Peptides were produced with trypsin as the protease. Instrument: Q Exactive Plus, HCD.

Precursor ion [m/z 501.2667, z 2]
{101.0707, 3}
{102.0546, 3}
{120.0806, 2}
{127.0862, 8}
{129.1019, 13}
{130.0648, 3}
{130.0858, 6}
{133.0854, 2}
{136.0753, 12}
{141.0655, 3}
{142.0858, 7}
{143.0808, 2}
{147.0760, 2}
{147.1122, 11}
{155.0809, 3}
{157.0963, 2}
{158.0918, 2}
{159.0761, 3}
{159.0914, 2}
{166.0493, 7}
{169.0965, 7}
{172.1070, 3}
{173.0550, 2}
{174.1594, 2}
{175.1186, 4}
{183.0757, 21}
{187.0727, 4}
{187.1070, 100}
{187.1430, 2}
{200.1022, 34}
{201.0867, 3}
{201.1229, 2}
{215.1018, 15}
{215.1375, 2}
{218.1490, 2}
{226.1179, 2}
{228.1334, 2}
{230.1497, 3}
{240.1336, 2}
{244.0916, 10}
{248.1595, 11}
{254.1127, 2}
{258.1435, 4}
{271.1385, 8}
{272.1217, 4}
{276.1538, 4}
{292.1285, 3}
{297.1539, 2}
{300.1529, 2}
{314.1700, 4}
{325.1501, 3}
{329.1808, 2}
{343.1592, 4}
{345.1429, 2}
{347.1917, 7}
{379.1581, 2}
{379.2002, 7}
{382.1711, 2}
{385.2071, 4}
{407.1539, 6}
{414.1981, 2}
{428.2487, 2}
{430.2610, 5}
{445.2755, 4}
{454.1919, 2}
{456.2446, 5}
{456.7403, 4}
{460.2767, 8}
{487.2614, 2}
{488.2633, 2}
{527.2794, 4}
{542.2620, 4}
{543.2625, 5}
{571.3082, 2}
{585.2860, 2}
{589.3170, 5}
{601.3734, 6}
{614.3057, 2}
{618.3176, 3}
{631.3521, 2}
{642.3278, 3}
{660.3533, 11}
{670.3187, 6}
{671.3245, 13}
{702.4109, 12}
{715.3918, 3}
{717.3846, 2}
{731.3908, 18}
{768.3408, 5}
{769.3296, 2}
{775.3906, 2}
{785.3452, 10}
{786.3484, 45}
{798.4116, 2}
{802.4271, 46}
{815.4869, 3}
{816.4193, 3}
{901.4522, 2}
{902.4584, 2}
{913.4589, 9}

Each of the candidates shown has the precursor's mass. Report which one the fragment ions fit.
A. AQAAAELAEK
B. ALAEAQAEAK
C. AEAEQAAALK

The answer is A. Counting the matched b and y ions gives 10 for A, 5 for B and 4 for C.

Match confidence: 99%
Ion assignments: Imm-Q (101.0707), Imm-E (102.0546), y1-H2O (129.1019), y1-NH3 (130.0858), y1 (147.1122), a2 (172.1070), b2-NH3 (183.0757), b2 (200.1022), b3-NH3 (254.1127), y2-H2O (258.1435), b3 (271.1385), int. AAE (272.1217), y2 (276.1538), int. AEL (314.1700), b4-NH3 (325.1501), y3-H2O (329.1808), int. AAAE (343.1592), y3 (347.1917), int. AAEL (385.2071), y9-H2O++ (456.7403), y4 (460.2767), y5-H2O (571.3082), y5 (589.3170), y6 (660.3533), y7 (731.3908), y8 (802.4271), y9-NH3 (913.4589)